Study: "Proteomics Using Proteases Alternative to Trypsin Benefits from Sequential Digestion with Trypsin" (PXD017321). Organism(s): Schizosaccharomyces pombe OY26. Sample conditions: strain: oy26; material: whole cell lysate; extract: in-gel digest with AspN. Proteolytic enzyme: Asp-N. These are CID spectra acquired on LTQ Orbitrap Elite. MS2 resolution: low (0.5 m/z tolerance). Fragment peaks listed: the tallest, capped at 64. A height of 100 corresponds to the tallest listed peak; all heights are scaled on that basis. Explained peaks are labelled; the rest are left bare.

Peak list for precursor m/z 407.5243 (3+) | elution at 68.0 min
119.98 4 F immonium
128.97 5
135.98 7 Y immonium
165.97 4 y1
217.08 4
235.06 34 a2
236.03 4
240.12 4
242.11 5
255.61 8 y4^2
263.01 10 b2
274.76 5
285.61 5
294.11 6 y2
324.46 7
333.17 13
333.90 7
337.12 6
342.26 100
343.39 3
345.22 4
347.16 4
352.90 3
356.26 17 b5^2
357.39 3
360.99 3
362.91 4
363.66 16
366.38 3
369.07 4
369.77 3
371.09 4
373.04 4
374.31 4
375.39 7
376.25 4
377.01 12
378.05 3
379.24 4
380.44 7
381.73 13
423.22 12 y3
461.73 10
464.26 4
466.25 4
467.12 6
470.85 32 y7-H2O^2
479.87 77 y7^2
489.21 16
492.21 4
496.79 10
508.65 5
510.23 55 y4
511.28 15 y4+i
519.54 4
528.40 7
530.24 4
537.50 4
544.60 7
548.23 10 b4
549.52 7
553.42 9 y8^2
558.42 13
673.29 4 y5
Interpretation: DFREYSEKF
Conf.: confident
Close rivals: nothing close
Mods: none
Elemental formula: C56H77N13O18
Mass error: +0.1 ppm
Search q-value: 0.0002
Taxon: Schizosaccharomyces pombe
Precursor neutral mass: 1219.551 Da